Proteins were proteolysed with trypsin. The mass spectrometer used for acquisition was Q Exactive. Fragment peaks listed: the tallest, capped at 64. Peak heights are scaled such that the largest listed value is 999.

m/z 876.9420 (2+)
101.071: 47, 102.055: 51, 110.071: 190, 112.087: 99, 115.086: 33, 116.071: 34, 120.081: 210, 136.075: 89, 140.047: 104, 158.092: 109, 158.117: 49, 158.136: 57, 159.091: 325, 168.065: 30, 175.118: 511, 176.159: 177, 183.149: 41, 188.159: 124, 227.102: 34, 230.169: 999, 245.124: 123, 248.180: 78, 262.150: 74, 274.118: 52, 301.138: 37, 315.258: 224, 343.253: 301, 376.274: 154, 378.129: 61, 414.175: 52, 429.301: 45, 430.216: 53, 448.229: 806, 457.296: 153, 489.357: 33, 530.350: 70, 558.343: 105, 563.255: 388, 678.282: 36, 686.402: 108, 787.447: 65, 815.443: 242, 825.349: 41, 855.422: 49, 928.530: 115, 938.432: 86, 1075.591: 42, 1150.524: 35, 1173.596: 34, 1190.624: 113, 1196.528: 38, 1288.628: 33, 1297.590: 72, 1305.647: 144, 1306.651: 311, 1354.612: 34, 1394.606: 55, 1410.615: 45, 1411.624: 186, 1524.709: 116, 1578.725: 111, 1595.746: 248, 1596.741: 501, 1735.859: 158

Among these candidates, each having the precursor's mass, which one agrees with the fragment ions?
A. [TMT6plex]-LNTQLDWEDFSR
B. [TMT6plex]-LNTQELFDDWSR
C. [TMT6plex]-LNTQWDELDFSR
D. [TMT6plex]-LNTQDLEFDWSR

Chosen: B ([TMT6plex]-LNTQELFDDWSR). Series b and y, matched ions: 7 for A, 17 for B, 7 for C and 11 for D.

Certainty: 99%
Ion assignments: y1 175.118; y2 262.150; y3 448.229; y4 563.255; y5 678.282; y6 825.349; y7 938.432; y11 1410.615; b1 343.253; b2 457.296; b3 558.343; b4 686.402; b5 815.443; b6 928.530; b7 1075.591; b8 1190.624; b9 1305.647; y1-NH3 158.092; y2-NH3 245.124; y3-H2O 430.216; b8-NH3 1173.596; b9-NH3 1288.628; a1 315.258; a2 429.301; a3 530.350; a5 787.447; internal WS 274.118; internal FDD 378.129; immonium Q 101.071; immonium E 102.055; immonium R-NH3 112.087; immonium F 120.081; immonium W 159.091; intact tag 230.169